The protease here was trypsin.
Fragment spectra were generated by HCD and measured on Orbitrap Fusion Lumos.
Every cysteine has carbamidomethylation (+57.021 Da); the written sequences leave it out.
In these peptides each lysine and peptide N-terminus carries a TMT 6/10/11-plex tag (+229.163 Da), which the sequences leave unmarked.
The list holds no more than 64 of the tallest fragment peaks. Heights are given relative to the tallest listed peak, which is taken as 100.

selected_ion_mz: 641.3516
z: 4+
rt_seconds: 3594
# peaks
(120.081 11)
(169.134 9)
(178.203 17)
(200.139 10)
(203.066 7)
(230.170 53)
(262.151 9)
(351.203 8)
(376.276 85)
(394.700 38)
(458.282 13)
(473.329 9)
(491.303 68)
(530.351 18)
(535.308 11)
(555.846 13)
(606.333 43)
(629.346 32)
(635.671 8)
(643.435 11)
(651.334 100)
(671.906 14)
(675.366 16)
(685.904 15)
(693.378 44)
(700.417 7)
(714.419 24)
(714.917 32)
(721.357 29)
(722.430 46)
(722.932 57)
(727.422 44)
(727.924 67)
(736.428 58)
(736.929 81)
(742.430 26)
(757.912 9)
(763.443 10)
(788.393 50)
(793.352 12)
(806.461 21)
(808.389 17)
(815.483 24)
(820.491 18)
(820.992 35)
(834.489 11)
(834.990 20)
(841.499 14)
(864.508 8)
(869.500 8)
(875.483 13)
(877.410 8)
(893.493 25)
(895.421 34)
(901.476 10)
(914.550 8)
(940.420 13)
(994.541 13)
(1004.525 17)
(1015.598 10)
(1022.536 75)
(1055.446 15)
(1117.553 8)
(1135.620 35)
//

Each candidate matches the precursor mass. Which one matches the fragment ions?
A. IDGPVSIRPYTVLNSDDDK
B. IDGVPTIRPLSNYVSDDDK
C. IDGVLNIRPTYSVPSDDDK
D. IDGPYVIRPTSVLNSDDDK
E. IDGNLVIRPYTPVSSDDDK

E. For the b and y ions, the match counts are 8 for A, 6 for B, 10 for C, 8 for D and 14 for E.

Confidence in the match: near certain, 99%
Fragment assignments: 230.170 is cleaved tag; 376.276 is y1; 458.282 is b2; 491.303 is y2; 555.846 is b8^2; 606.333 is y3; 629.346 is b4; 685.904 is b10^2; 721.357 is y4; 727.422 is b11-H2O^2; 727.924 is b11-H2O^2+i; 736.428 is b11^2; 736.929 is b11^2+i; 742.430 is b5; 808.389 is y5; 834.489 is b13^2; 834.990 is b13^2+i; 841.499 is b6; 877.410 is y6-H2O; 895.421 is y6
Further peaks fit a co-eluting peptide: GTFASLSELHCDK (3+), giving 535.308 is b3; 651.334 is y3; 693.378 is b5; 788.393 is y4; 806.461 is b6; 893.493 is b7; 901.476 is y5; 1022.536 is b8; 1117.553 is y7; 1135.620 is b9